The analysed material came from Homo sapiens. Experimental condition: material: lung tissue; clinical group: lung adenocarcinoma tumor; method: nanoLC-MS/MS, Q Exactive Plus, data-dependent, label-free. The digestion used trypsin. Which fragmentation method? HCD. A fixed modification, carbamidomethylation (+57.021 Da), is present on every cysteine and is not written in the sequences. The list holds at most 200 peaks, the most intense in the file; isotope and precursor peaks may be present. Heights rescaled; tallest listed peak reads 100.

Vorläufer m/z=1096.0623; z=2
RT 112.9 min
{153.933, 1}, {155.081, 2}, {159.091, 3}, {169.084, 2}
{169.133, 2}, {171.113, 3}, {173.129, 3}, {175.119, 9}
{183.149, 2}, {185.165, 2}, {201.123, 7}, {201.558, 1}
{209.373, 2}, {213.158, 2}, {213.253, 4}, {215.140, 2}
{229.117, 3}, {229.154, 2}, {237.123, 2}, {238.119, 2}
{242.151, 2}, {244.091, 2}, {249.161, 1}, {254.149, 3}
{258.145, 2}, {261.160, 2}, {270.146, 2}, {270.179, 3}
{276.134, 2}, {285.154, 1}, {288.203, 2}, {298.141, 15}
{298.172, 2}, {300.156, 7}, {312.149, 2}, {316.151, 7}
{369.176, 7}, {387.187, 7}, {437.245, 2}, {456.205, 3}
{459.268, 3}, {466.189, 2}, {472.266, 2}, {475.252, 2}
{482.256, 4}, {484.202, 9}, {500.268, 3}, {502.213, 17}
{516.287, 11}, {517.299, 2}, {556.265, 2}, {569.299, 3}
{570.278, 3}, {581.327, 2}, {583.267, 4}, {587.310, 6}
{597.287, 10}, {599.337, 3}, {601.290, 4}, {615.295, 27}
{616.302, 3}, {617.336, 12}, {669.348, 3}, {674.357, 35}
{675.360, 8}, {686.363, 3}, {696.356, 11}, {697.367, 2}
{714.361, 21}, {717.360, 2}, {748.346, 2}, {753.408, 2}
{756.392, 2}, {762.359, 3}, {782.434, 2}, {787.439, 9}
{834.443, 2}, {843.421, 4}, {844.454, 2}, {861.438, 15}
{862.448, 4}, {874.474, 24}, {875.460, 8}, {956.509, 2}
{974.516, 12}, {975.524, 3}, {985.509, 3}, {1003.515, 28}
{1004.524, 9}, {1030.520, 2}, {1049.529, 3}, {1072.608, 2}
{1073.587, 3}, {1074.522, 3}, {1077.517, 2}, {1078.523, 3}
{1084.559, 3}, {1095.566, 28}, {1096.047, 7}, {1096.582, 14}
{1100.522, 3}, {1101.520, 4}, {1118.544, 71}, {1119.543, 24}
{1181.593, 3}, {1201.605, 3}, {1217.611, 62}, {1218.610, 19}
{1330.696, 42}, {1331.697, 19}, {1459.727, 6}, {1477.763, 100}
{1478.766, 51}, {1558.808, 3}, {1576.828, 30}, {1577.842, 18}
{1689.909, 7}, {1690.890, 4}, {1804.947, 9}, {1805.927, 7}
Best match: DSLADLVFLVDESLGTGGNLR (98%)
Monoisotopic mass: 2190.1168 Da | Share of listed intensity explained: 79% | Bond coverage: 17 of 20 | Observed mass: 2190.110 Da | Order taken from the database: D1-L3, G18-N19
Fragment assignments: LG internal 171.113, SL-CO internal 173.129, y_1 175.119, LV-CO internal 185.165, SL internal 201.123, LV internal 213.158, DL internal 229.117, SLG internal 258.145, FL internal 261.160, GNL internal 285.154, y_2 288.203, b_3-H2O 298.141, LAD internal 300.156, b_3 316.151, b_4-H2O 369.176, b_4 387.187, y_4 459.268, DLVF internal 475.252, b_5-H2O 484.202, b_5 502.213, y_5 516.287, b_6-H2O 597.287, b_6 615.295, b_6 isotope 616.302, y_6 617.336, y_7 674.357, y_7 isotope 675.360, b_7-H2O 696.356, b_7 714.361, y_8 787.439, b_8-H2O 843.421, b_8 861.438, b_8 isotope 862.448, y_9 874.474, b_9-H2O 956.509, b_9 974.516, b_9 isotope 975.524, y_10-H2O 985.509, y_10 1003.515, y_10 isotope 1004.524, b_10 1073.587, y_11-H2O 1100.522, y_11-NH3 1101.520, y_11 1118.544, y_11 isotope 1119.543, y_12 1217.611, y_12 isotope 1218.610, y_13 1330.696, y_13 isotope 1331.697, y_14 1477.763, y_14 isotope 1478.766, y_15-H2O 1558.808, y_15 1576.828, y_15 isotope 1577.842, y_16 1689.909, y_17 1804.947